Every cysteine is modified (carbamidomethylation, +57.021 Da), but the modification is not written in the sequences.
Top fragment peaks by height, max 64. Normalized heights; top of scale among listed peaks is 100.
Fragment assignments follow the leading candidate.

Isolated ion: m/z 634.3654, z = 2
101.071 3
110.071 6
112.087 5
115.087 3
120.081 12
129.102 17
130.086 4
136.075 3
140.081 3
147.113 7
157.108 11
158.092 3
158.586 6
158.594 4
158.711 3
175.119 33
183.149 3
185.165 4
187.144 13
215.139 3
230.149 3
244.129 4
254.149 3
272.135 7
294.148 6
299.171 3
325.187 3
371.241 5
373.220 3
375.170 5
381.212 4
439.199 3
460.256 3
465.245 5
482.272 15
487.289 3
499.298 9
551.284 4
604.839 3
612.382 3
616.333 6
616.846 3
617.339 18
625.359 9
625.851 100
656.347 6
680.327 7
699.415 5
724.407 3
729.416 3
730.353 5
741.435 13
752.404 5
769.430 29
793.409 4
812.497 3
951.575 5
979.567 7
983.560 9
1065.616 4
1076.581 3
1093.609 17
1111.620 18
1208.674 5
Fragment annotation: 175.12 -> y1 +R, 499.30 -> y4 +PLN, 612.38 -> y5 +L, 699.42 -> y6 +S, 812.50 -> y7 +L, 983.56 -> y9 +GN, 1111.62 -> y10 +Q, 656.35 -> b6, 769.43 -> b7 +L, 979.57 -> b9 +PL, 1093.61 -> b10 +N, 157.11 -> y1-H2O, 158.09 -> y1-NH3, 272.14 -> y2-NH3, 482.27 -> y4-NH3, 752.40 -> b7-NH3, 1076.58 -> b10-NH3, 741.44 -> a7, 951.58 -> a9, 1065.62 -> a10, 625.36 -> p-H2O++, 625.85 -> p-NH3++, 325.19 -> PLN internal, 101.07 -> immonium Q, 112.09 -> immonium R-NH3
Leading candidate: RQGNLSLPLNR
Reliability: 99%
Not ruled out: none in contention
Modifications: none; Molecular formula: C53H94N20O16; Calculated monoisotopic mass: 1266.7157 Da; Organism: Homo sapiens; Measured neutral mass: 1266.716 Da; Order not fixed by the main ion series: G3-N4, P8-L9

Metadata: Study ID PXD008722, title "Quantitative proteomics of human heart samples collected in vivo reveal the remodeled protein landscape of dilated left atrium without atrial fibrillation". The sample is from Homo sapiens. Conditions of this sample: material: right atrium biopsy; clinical group: mitral valve regurgitation; fraction: 11. Proteolysis was carried out with trypsin. Spectra were acquired by HCD fragmentation; the instrument was Q Exactive.